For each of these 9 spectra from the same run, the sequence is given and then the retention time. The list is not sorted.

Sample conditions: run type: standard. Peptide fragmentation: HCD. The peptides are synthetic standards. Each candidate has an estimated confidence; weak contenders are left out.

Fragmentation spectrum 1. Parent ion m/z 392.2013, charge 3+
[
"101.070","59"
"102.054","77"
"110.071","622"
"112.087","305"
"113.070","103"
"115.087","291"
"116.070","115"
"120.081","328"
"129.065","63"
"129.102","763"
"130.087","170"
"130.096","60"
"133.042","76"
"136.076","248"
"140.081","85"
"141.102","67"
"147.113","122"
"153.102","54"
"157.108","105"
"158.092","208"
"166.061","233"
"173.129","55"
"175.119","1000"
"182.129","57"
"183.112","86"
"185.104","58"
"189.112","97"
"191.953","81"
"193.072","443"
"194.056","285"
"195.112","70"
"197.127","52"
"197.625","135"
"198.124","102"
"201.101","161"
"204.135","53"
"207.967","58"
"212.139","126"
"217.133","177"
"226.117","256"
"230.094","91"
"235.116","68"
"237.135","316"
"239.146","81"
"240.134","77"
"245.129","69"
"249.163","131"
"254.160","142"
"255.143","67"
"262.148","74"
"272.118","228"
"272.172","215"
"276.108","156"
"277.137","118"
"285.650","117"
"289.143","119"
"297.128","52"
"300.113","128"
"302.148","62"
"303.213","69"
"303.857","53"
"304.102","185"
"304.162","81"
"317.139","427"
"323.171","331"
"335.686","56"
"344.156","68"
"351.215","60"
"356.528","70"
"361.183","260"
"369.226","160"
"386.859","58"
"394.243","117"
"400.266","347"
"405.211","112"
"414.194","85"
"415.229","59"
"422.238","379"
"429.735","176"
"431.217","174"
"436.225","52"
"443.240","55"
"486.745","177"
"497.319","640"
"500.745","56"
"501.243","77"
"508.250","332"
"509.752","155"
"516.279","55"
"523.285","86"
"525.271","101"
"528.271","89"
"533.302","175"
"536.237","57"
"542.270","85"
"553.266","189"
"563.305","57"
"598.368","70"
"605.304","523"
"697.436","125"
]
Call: RC[+57.0215]PRPFGER
How sure: near certain
Lower-ranked matches: -
Explained peaks: y1 at 175.119 | y5 at 605.304 | b2 at 317.139 | y4 at 508.250 | imm. F at 120.081 | imm. R-NH3 at 112.087 | y3 at 361.183 | y1-NH3 at 158.092 | b4-NH3 at 553.266 | y7 2+ at 429.735 | y8 2+ at 509.752 | b2-NH3 at 300.113 | a2 at 289.143 | b4-NH3 2+ at 277.137 | b4 2+ at 285.650 | y1-H2O at 157.108 | b3 at 414.194 | y2 at 304.162 | imm. E at 102.054 | y8-NH3 2+ at 501.243 | imm. C(cam) at 133.042 | y3-NH3 at 344.156 | internal PFG at 302.148 | internal PRP at 351.215 | b8 2+ at 500.745 | b7 2+ at 436.225
RT: 14.9 min

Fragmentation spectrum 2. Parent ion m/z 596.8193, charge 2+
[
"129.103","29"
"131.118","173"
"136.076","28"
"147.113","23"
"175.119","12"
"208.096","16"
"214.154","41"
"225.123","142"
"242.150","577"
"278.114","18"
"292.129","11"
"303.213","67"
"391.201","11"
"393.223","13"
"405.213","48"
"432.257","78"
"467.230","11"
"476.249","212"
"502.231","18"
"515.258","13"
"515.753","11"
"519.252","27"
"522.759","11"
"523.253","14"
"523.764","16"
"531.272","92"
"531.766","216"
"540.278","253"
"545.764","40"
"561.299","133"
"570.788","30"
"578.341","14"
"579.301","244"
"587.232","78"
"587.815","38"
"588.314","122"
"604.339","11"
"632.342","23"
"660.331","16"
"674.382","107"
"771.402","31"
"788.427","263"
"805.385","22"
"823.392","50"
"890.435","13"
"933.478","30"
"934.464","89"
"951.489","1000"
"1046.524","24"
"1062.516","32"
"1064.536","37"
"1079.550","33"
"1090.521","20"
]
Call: LQYNLEERK
How sure: near certain
Lower-ranked matches: -
Explained peaks: y7 at 951.489 | b2 at 242.150 | y6 at 788.427 | y8 2+ at 540.278 | y8-NH3 2+ at 531.766 | y7 2+ at 476.249 | b2-NH3 at 225.123 | y4 at 561.299 | y5 at 674.382 | y8-H2O 2+ at 531.272 | y7-NH3 at 934.464 | y3 at 432.257 | y2 at 303.213 | b3 at 405.213 | a2 at 214.154 | p-H2O 2+ at 587.815 | y8 at 1079.550 | y8-NH3 at 1062.516 | y6-NH3 at 771.402 | y7-H2O at 933.478 | y1-H2O at 129.103 | imm. Y at 136.076 | b4 at 519.252 | b8 at 1046.524 | y1 at 147.113 | b5 at 632.342 | internal YN at 278.114 | b4-NH3 at 502.231 | b8 2+ at 523.764 | b8-NH3 2+ at 515.258 | internal YNL at 391.201 | internal QY at 292.129
RT: 22.5 min

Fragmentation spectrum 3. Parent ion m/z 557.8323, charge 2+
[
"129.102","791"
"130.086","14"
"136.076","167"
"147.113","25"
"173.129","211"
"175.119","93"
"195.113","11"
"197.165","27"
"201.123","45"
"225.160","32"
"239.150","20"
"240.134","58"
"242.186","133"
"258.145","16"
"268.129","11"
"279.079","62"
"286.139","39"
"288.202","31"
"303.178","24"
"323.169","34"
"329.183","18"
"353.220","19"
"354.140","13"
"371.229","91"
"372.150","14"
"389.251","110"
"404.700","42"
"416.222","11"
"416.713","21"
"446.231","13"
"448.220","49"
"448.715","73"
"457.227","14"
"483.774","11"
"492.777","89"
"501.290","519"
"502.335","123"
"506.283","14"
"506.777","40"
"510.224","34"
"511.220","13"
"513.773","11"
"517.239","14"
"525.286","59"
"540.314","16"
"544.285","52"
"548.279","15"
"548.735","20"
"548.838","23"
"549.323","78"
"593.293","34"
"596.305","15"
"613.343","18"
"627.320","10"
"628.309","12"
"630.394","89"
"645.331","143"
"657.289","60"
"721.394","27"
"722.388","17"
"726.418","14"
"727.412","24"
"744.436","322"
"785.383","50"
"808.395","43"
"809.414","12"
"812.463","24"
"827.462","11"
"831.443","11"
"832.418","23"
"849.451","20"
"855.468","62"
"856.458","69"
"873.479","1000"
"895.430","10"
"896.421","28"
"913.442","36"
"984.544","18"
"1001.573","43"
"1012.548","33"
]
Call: LKENQITIR
How sure: near certain
Lower-ranked matches: -
Explained peaks: y7 at 873.479 | y8 2+ at 501.290 | y6 at 744.436 | b2 at 242.186 | y4 at 502.335 | y3 at 389.251 | y1 at 175.119 | b3 at 371.229 | y5 at 630.394 | y8-NH3 2+ at 492.777 | p-NH3 2+ at 549.323 | y7-NH3 at 856.458 | y7-H2O at 855.468 | internal KE-H2O at 240.134 | y8 at 1001.573 | b2-NH3 at 225.160 | y2 at 288.202 | y6-NH3 at 727.412 | b3-H2O at 353.220 | y8-NH3 at 984.544 | internal KE at 258.145 | b5-NH3 at 596.305 | b6 at 726.418 | internal ENQ at 372.150 | internal ENQ-H2O at 354.140 | b7 at 827.462
RT: 22.9 min

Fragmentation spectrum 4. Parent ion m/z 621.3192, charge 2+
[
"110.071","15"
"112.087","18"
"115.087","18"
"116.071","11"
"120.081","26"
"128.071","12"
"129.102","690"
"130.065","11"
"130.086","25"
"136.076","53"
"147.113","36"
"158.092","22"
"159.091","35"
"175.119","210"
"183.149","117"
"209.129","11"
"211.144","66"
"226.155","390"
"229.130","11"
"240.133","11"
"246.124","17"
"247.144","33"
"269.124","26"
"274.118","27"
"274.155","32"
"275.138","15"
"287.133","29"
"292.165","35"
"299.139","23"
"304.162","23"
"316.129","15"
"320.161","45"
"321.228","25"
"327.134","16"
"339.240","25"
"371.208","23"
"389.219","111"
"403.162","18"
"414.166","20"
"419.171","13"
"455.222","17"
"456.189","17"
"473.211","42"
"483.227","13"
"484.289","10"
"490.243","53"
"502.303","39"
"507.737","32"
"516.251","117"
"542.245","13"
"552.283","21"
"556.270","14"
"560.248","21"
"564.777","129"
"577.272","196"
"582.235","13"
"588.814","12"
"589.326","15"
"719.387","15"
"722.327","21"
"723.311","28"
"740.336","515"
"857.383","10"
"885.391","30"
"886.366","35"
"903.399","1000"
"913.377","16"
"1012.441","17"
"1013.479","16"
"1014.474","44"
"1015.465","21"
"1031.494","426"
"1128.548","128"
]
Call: LPKYYSWER
How sure: near certain
Lower-ranked matches: -
Explained peaks: y6 at 903.399 | y5 at 740.336 | y7 at 1031.494 | internal PK at 226.155 | y1 at 175.119 | y4 at 577.272 | y8 2+ at 564.777 | y8 at 1128.548 | a2 at 183.149 | y7 2+ at 516.251 | internal PKY at 389.219 | b2 at 211.144 | imm. Y at 136.076 | y3 at 490.243 | y7-NH3 at 1014.474 | y3-NH3 at 473.211 | b4 at 502.303 | imm. W at 159.091 | internal KY at 292.165 | y6-NH3 at 886.366 | y7-NH3 2+ at 507.737 | y6-H2O at 885.391 | y2-NH3 at 287.133 | y5-NH3 at 723.311 | internal SW at 274.118 | b3 at 339.240 | b3-H2O at 321.228 | y2 at 304.162 | internal YY-CO at 299.139 | y1-NH3 at 158.092 | y4-NH3 at 560.248 | y5-H2O at 722.327 | internal PKYY at 552.283 | internal YYS at 414.166 | imm. R-NH3 at 112.087 | internal SWE at 403.162 | internal SW-CO at 246.124 | y7-H2O at 1013.479 | internal YY at 327.134 | internal WE at 316.129 | b4-H2O at 484.289
RT: 29.9 min

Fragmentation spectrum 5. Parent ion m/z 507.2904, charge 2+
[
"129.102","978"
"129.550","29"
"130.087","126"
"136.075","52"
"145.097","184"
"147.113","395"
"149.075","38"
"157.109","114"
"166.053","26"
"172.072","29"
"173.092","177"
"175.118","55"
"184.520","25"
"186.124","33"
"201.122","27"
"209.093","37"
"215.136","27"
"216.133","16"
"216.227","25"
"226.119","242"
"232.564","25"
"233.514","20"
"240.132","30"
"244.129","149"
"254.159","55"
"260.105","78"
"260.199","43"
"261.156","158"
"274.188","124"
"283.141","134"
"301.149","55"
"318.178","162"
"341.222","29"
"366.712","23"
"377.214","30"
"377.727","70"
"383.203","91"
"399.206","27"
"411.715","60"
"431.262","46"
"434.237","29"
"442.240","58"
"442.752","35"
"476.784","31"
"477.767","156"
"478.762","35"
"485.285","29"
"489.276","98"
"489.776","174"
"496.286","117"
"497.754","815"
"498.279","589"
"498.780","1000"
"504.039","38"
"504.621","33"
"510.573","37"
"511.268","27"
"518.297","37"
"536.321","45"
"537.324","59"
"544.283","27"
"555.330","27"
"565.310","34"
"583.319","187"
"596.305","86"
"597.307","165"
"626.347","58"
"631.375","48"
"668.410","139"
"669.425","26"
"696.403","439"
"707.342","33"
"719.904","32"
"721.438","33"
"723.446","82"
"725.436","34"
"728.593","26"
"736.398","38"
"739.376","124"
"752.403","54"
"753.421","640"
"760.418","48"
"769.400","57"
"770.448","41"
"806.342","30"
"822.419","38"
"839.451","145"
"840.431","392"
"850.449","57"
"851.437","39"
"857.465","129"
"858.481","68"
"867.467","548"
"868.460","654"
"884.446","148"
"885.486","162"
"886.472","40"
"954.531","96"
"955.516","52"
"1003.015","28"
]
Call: RPELSLGNK
How sure: near certain
Lower-ranked matches: -
Explained peaks: p-NH3 2+ at 498.780 | y1-H2O at 129.102 | b7 at 753.421 | p-H2O 2+ at 498.279 | b8 at 867.467 | b6 at 696.403 | y1 at 147.113 | b5 at 583.319 | y3 at 318.178 | y2 at 261.156 | y2-NH3 at 244.129 | y8-H2O at 839.451 | a6 at 668.410 | y8 at 857.465 | y1-NH3 at 130.087 | b4 at 496.286 | b3 at 383.203 | b8-NH3 at 850.449 | y3-NH3 at 301.149 | b2 at 254.159 | y6 at 631.375 | y7 at 760.418 | y4 at 431.262 | b7-NH3 at 736.398 | y5 at 518.297 | b5-H2O at 565.310 | b7 2+ at 377.214 | b4-NH3 2+ at 240.132 | internal GN at 172.072 | b8 2+ at 434.237 | internal LS at 201.122 | y4 2+ at 216.133
RT: 22.1 min

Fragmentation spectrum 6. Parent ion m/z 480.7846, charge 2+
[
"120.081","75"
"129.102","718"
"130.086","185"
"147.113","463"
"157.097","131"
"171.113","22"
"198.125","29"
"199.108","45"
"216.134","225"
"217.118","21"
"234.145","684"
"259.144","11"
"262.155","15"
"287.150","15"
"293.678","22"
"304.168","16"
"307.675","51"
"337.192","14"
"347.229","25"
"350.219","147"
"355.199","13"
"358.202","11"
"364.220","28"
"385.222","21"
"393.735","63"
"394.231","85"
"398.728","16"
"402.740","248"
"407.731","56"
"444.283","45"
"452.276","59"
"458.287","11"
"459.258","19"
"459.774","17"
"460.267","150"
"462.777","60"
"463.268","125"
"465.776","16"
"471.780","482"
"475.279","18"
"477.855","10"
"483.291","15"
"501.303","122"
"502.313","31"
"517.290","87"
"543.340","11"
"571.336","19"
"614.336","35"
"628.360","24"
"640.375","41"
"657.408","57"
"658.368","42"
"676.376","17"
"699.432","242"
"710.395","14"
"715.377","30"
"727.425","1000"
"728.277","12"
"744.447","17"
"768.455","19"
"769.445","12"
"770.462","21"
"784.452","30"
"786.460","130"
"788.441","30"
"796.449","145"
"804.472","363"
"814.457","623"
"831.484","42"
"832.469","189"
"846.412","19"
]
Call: GVFRGPLSK
How sure: near certain
Lower-ranked matches: -
Explained peaks: b7 at 727.425 | a2 at 129.102 | y2 at 234.145 | b8 at 814.457 | p-H2O 2+ at 471.780 | y1 at 147.113 | y7 at 804.472 | y7 2+ at 402.740 | a7 at 699.432 | y2-H2O at 216.134 | y1-NH3 at 130.086 | b4 at 460.267 | b8-H2O at 796.449 | b2 at 157.097 | y7-H2O at 786.460 | y5 at 501.303 | b5 at 517.290 | y7-NH3 2+ at 394.231 | imm. F at 120.081 | y7-H2O 2+ at 393.735 | y8 2+ at 452.276 | y6 at 657.408 | b8 2+ at 407.731 | b6 2+ at 307.675 | y4 at 444.283 | y6-NH3 at 640.375 | b6 at 614.336 | b7 2+ at 364.220 | y3 at 347.229 | y2-NH3 at 217.118 | b3 at 304.168 | b8-H2O 2+ at 398.728 | y5-H2O at 483.291 | b7-NH3 at 710.395 | internal GPLS at 355.199 | b5 2+ at 259.144
RT: 25.9 min

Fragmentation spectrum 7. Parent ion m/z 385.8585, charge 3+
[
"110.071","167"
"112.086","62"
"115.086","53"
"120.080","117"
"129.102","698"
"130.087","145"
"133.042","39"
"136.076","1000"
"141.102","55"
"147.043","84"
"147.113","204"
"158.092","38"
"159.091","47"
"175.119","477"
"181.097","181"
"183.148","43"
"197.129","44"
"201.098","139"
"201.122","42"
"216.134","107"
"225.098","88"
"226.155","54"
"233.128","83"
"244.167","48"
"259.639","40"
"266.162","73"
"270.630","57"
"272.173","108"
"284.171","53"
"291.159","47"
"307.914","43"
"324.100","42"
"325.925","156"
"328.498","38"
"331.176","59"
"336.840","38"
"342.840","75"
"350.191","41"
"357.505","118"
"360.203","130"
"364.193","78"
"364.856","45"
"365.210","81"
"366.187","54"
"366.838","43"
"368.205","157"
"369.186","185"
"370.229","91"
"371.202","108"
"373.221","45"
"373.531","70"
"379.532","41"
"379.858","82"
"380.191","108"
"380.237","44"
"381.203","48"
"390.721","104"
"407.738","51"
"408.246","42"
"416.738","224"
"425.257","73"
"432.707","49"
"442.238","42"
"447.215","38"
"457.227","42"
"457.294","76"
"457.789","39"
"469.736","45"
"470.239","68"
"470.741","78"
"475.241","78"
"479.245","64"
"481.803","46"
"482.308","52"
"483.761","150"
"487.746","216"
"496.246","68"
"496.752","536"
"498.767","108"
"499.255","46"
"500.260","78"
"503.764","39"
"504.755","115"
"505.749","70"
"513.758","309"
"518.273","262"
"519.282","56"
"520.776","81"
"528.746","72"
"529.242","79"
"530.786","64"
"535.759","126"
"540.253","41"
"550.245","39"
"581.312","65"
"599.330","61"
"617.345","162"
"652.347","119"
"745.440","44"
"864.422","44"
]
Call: YC[+57.0215]SKVFSHK
How sure: near certain
Lower-ranked matches: -
Explained peaks: imm. Y at 136.076 | y1-H2O at 129.102 | y8 2+ at 496.752 | y4 at 518.273 | y7 2+ at 416.738 | y8-H2O 2+ at 487.746 | y1 at 147.113 | imm. H at 110.071 | y5 at 617.345 | y1-NH3 at 130.087 | imm. F at 120.080 | p-H2O 3+ isotope at 380.191 | y3 at 371.202 | p-H2O 3+ at 379.858 | y4-H2O at 500.260 | y2-H2O at 266.162 | y5-H2O at 599.330 | y2 at 284.171 | y6 2+ at 373.221 | y6 at 745.440 | b2 at 324.100 | y4 2+ at 259.639 | imm. C(cam) at 133.042
RT: 15.2 min

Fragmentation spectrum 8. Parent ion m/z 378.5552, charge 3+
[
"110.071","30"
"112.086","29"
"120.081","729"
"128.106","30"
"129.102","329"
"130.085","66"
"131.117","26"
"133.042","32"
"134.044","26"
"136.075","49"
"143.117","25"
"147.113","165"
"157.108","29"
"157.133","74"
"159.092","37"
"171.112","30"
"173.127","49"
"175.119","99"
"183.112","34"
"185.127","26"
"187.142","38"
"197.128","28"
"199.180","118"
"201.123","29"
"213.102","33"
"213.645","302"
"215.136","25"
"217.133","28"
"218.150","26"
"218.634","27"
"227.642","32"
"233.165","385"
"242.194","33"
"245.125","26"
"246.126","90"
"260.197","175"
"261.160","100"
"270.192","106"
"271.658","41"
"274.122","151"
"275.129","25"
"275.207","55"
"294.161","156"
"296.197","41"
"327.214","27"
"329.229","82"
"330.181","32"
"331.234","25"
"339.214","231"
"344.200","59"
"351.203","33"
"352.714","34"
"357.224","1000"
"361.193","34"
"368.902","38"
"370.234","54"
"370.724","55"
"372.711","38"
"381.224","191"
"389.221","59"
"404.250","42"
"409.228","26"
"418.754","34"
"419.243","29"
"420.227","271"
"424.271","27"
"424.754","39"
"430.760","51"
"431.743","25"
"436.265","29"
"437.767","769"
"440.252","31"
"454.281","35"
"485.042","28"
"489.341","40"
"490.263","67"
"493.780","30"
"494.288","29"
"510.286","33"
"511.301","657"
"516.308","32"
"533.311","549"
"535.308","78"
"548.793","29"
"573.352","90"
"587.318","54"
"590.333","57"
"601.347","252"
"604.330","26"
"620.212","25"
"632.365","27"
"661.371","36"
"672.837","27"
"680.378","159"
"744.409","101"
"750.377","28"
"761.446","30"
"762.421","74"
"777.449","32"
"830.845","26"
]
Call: RISPFLC[+57.0215]LK
How sure: near certain
Lower-ranked matches: -
Explained peaks: b3 at 357.224 | imm. F at 120.081 | y4 at 533.311 | internal FL-CO at 233.165 | y1-H2O at 129.102 | y3 at 420.227 | b5 at 601.347 | b3-H2O at 339.214 | y2 at 260.197 | y1 at 147.113 | y5 at 680.378 | internal LC[+57.0215] at 274.122 | b2 at 270.192 | internal FL at 261.160 | internal LC[+57.0215]-CO at 246.126 | a5 at 573.352 | a3 at 329.229 | y1-NH3 at 130.085 | y6 2+ at 389.221 | internal IS-CO at 173.127 | b4 at 454.281 | internal IS-H2O at 183.112 | a2 at 242.194 | b4 2+ at 227.642 | imm. C(cam) at 133.042 | imm. R-NH3 at 112.086 | internal IS at 201.123 | b4-H2O at 436.265 | b4-H2O 2+ at 218.634
RT: 37.8 min

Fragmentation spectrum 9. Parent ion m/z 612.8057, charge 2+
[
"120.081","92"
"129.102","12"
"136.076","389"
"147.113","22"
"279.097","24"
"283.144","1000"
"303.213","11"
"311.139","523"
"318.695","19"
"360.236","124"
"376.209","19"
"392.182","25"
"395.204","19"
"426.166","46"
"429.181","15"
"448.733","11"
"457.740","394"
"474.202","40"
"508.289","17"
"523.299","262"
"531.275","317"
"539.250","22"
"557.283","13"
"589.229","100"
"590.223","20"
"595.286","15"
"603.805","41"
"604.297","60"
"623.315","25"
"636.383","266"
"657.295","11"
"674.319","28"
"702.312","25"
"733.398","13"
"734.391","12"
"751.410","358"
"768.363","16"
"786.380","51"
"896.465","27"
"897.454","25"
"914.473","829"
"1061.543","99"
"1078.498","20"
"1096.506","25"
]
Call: YFYDLYGRK
How sure: near certain
Lower-ranked matches: -
Explained peaks: a2 at 283.144 | y7 at 914.473 | b2 at 311.139 | y7 2+ at 457.740 | imm. Y at 136.076 | y6 at 751.410 | y8 2+ at 531.275 | y5 at 636.383 | y4 at 523.299 | y3 at 360.236 | b4 at 589.229 | y8 at 1061.543 | imm. F at 120.081 | p-NH3 2+ at 604.297 | internal FYD at 426.166 | p-H2O 2+ at 603.805 | b3 at 474.202 | a5 at 674.319 | y7-H2O at 896.465 | b5 at 702.312 | internal YDL at 392.182 | y7-NH3 at 897.454 | internal YD at 279.097 | y1 at 147.113 | internal FYDL at 539.250 | b8 at 1078.498 | y5 2+ at 318.695 | y6 2+ at 376.209 | y6-H2O at 733.398 | y1-H2O at 129.102 | y7-H2O 2+ at 448.733 | y2 at 303.213
RT: 33.2 min